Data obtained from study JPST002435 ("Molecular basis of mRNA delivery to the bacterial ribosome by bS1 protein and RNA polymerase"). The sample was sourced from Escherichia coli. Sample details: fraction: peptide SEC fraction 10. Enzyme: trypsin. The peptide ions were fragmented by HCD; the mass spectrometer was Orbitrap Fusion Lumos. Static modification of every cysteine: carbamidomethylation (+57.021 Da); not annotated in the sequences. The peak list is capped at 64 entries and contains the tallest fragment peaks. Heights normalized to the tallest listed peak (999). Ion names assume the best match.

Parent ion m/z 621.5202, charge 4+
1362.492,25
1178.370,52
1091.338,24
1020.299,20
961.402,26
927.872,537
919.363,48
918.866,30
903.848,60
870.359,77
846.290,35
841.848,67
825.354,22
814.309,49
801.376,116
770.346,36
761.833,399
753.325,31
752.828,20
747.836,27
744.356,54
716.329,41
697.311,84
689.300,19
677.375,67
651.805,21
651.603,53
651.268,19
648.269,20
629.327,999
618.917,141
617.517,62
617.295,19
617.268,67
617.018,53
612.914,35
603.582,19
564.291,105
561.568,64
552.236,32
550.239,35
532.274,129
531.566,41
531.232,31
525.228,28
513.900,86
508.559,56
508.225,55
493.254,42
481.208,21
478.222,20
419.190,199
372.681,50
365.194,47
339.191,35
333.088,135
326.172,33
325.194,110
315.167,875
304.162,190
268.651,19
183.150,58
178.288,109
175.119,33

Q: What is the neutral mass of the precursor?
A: That works out to 2482.052 Da: (m/z − 1.00728) × 4.

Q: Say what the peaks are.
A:
y1 +R	175.119
y2 +E	304.162
y3 +D	419.190
y4 +I	532.274
y5 +P	629.327
y5²⁺	315.167
y6 +D	744.356
y6²⁺	372.681
y7 +G	801.376
y8 +C	961.402
y8²⁺	481.208
y15²⁺	903.848
b3 +LNH	365.194
b4 +Q	493.254
b5 +A	564.291
b6 +I	677.375
b6²⁺	339.191
b11²⁺	617.295
b12²⁺ +C	697.311
b13²⁺ +E	761.833
b13³⁺	508.225
b14²⁺ +C	841.848
b14³⁺	561.568
b15²⁺ +G	870.359
b16²⁺ +D	927.872
b16³⁺	618.917
b17³⁺ +P	651.268
b13-H2O²⁺	752.828
b13-NH3²⁺	753.325
b16-H2O²⁺	918.866
b16-NH3²⁺	919.363
precursor-H2O⁴⁺	617.018
precursor-NH3⁴⁺	617.268
internal DPI	326.172
internal CGD	333.088
b13³⁺ iso1	508.559
precursor-NH3⁴⁺ iso1	617.517

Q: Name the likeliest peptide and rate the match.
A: LNHQAISATHCCECGDPIDER (0.99)

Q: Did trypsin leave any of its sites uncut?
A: There are none.

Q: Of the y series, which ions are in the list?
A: y1, y2, y3, y4, y5, y6, y7, y8 and y15.

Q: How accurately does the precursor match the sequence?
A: The m/z calculates to 621.5179, so the error is +3.7 ppm.